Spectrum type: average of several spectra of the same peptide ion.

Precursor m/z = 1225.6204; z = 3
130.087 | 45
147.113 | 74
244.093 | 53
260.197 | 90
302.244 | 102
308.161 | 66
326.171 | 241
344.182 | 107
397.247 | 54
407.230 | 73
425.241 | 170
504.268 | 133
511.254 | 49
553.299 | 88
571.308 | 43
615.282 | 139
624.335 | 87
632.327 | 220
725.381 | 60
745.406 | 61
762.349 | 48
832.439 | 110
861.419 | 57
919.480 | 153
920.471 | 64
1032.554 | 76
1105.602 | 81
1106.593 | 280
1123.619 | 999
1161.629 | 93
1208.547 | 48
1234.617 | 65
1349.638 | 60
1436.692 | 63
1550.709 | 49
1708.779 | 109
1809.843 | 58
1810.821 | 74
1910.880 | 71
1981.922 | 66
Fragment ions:
147.11: y1 +K
260.20: y2 +I
504.27: y4 +DE
632.33: y5 +Q
745.41: y6 +I
832.44: y7 +S
919.48: y8 +S
1032.55: y9 +L
1234.62: y11 +SD
130.09: y1-NH3
326.17: internal-ELT-H2O
344.18: internal-ELT
920.47: y8 isotope
Best hit: IN[Deamidated]NNLQRVRELTVQATTGTNSESDLSSIQDEIK
Probability: 0.25
Other possibilities: INN[Deamidated]NLQRVRELTVQATTGTNSESDLSSIQDEIK (confidence 0.25); INNNLQRVRELTVQATTGTN[Deamidated]SESDLSSIQDEIK (confidence 0.20); INNN[Deamidated]LQRVRELTVQATTGTNSESDLSSIQDEIK (confidence 0.15)
Protein: Flagellin (fliC, P04949)
Organism: Escherichia coli

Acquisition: Sample from Escherichia coli. MS/MS fragmentation: HCD.